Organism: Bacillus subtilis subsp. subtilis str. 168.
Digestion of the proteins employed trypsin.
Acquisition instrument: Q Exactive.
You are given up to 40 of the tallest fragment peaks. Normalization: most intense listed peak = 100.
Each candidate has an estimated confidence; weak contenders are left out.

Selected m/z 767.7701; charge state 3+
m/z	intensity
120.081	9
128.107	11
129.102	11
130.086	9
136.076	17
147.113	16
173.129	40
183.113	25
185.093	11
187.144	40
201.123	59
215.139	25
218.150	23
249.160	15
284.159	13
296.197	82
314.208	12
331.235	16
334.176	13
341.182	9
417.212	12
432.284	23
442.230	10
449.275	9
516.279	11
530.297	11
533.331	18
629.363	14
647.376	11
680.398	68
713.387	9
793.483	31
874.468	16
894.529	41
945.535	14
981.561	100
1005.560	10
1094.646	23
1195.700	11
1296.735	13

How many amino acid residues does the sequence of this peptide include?
22 residues long.

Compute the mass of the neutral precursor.
2300.288 Da, calculated as (m/z − 1.00728) × 3.

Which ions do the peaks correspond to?
m/z 147.113: y1 +K
m/z 218.150: y2 +A
m/z 331.235: y3 +L
m/z 432.284: y4 +T
m/z 533.331: y5 +T
m/z 680.398: y6 +F
m/z 793.483: y7 +I
m/z 894.529: y8 +T
m/z 981.561: y9 +S
m/z 1094.646: y10 +L
m/z 1195.700: y11 +T
m/z 1296.735: y12 +T
m/z 201.123: b2 +VT
m/z 314.208: b3 +I
m/z 647.376: b6 +YGL
m/z 1005.560: b10
m/z 129.102: y1-H2O
m/z 130.086: y1-NH3
m/z 183.113: b2-H2O
m/z 296.197: b3-H2O
m/z 516.279: b5-H2O
m/z 629.363: b6-H2O
m/z 874.468: b9-H2O
m/z 173.129: a2
m/z 187.144: internal-TI-CO
m/z 215.139: internal-TI
m/z 334.176: internal-IYG
m/z 120.081: immonium F
m/z 136.076: immonium Y

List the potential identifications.
1) VTIYGLTSGLTTLSTIFTTLAK (99%)